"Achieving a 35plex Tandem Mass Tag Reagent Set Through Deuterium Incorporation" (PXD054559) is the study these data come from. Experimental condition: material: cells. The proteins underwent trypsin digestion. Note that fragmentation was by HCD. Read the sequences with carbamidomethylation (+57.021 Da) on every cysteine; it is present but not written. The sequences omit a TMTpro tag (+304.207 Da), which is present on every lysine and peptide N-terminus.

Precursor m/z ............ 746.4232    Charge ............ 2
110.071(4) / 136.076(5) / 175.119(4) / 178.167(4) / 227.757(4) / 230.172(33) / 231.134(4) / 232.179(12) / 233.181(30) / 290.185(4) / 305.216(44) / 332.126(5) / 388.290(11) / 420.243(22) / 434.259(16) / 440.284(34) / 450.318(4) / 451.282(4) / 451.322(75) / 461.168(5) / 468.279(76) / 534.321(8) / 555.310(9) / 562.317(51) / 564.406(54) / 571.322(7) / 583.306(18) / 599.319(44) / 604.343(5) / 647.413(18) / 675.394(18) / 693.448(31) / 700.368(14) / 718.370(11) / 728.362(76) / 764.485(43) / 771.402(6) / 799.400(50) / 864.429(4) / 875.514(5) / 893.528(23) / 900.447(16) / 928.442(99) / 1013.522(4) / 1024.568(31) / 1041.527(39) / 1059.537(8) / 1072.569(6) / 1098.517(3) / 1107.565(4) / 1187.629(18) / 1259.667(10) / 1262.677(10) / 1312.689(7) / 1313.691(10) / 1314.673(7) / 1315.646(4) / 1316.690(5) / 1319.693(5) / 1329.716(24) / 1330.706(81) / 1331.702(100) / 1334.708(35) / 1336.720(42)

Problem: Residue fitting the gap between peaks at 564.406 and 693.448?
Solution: A residue mass of 129.043, that of glutamate (E), matches the observed gap of 129.042.

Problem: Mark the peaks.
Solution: 451.322 [y1]; 564.406 [y2]; 693.448 [y3]; 764.485 [y4]; 893.528 [y5]; 1024.568 [y6]; 468.279 [b1]; 599.319 [b2]; 728.362 [b3]; 799.400 [b4]; 928.442 [b5]; 1041.527 [b6]; 875.514 [y5-H2O]; 440.284 [a1]; 571.322 [a2]; 700.368 [a3]; 771.402 [a4]; 900.447 [a5]; 332.126 [MEA internal]; 461.168 [MEAE internal]; 136.076 [imm. Y]; 305.216 [tag ion]

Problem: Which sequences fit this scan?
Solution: YMEAELK
Probability: 99%

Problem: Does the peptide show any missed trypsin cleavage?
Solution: Zero.

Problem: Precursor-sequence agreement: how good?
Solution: Referenced to the computed m/z of 746.4223, the error is +1.2 ppm.